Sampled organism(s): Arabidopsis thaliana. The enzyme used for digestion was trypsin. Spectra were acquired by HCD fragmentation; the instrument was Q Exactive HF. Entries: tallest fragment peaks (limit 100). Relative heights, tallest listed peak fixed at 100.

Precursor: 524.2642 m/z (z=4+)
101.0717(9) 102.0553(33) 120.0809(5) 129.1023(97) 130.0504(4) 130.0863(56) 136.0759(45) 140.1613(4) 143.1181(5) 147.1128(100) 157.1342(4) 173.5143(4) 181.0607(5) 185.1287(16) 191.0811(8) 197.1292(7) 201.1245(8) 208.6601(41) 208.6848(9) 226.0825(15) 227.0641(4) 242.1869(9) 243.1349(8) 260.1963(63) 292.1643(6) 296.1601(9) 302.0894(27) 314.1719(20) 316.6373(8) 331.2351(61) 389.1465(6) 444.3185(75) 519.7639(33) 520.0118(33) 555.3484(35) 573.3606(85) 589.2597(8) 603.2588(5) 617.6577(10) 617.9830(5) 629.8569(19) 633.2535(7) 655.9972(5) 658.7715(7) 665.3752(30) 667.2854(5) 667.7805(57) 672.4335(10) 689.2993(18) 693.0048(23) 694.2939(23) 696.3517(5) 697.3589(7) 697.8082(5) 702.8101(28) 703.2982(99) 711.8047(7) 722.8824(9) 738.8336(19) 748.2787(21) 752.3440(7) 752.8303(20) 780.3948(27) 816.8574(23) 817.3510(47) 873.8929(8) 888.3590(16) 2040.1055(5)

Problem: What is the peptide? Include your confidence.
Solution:
1) QDYKDDATREEAVELALK	firm, 99%

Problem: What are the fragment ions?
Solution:
  101.0717 a1
  102.0553 Imm-E
  129.1023 y1-H2O
  130.0863 y1-NH3
  136.0759 Imm-Y
  147.1128 y1
  157.1342 int. LA-CO
  185.1287 int. LA
  226.0825 b2-H2O
  227.0641 b2-NH3
  242.1869 y2-H2O
  243.1349 int. EL
  260.1963 y2
  292.1643 int. YK
  296.1601 int. ELA-H2O
  314.1719 int. ELA
  316.6373 b5-H2O^2+
  331.2351 y3
  389.1465 b3-H2O
  444.3185 y4
  519.7639 p-H2O^4+
  520.0118 p-NH3^4+
  555.3484 y5-H2O
  573.3606 y5
  603.2588 b10-NH3^2+
  617.6577 y16^3+
  629.8569 y11^2+
  633.2535 b5-NH3
  655.9972 y17^3+
  665.3752 y12^2+
  667.2854 b11-H2O^2+
  667.7805 b11-NH3^2+
  672.4335 y6
  702.8101 b12-H2O^2+
  703.2982 b12-NH3^2+
  711.8047 b12^2+
  722.8824 y13^2+
  748.2787 b6-NH3
  752.3440 b13-H2O^2+
  752.8303 b13-NH3^2+
  780.3948 y14^2+
  816.8574 b14-H2O^2+
  817.3510 b14-NH3^2+
  873.8929 b15-NH3^2+